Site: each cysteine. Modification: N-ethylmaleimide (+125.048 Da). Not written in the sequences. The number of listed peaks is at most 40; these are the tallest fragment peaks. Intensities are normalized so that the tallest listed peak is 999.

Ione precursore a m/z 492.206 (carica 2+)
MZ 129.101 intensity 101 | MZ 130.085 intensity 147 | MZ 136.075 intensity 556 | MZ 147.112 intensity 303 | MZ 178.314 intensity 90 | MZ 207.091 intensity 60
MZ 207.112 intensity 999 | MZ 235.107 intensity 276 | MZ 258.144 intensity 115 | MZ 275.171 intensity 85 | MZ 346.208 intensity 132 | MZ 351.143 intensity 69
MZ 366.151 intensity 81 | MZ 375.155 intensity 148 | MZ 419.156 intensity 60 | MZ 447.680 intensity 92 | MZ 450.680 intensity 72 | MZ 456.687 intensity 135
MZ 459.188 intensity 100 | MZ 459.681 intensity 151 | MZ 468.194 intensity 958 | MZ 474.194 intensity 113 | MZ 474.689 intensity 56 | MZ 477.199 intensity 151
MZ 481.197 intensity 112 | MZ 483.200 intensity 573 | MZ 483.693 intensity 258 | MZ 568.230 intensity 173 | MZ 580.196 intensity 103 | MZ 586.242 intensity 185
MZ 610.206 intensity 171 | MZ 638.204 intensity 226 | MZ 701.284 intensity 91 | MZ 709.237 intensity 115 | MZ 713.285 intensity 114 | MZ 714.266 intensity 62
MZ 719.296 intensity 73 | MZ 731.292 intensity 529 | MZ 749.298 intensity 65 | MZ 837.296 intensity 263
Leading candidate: AYYSEAQK plus an aluminium ion in place of three protons (+23.958 Da), site not determined [highly likely, 90%]
Neutral mass: 982.397 Da
Peak labels: 129.101 = y(1)-H2O, 130.085 = y(1)-NH3, 136.075 = imm Y, 147.112 = y(1), 207.112 = a(2), 235.107 = b(2), 258.144 = y(2)-NH3, 275.171 = y(2), 346.208 = y(3), 366.151 = y(6)-H2O++, 375.155 = y(6)++, 447.680 = y(7)-H2O++, 456.687 = y(7)++, 481.197 = y(4)-H2O, 483.200 = prec-H2O++, 483.693 = prec-NH3++, 568.230 = y(5)-H2O, 586.242 = y(5), 610.206 = a(5), 638.204 = b(5), 709.237 = b(6), 731.292 = y(6)-H2O, 749.298 = y(6), 837.296 = b(7)

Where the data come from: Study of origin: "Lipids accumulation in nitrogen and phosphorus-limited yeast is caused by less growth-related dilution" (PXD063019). Organisms in this study: Yarrowia lipolytica and Rhodotorula toruloides. Experimental condition: strain: IFO0880; material: cells; method: label-free data-dependent acquisition, Orbitrap Fusion Lumos. The proteins underwent trypsin digestion. Fragmentation technique: HCD.